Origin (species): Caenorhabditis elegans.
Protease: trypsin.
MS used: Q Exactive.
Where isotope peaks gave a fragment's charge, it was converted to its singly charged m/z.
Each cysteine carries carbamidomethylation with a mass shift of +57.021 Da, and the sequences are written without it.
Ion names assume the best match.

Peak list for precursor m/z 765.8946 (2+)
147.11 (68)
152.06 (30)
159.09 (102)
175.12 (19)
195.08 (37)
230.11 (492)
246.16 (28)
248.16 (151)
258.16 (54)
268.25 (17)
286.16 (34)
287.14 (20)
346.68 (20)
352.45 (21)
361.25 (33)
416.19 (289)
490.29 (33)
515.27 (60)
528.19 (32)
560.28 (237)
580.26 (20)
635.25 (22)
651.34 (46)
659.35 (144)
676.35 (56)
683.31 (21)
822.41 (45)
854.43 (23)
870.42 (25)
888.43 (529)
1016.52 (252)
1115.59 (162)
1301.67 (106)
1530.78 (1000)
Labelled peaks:
- 147.11: y1
- 248.16: y2
- 361.25: y3
- 490.29: y4
- 676.35: y6
- 888.43: y8
- 1016.52: y9
- 1115.59: y10
- 1301.67: y11
- 651.34: y11^2
- 230.11: b2
- 416.19: b3
- 870.42: y8-H2O
- 1530.78: prec
- 258.16: int. WV-CO
- 286.16: int. WV
- 159.09: immonium W
Plausible peptides:
- TQWVKPDGEEITK 99%
Mods: none; Mass error: +1.4 ppm; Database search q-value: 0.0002; Protein match: WW domain-containing protein ZK1098.1 (prp-40, P34600); Organism: Caenorhabditis elegans; Order taken from the database: T1-Q2, P6-D7, G8-E9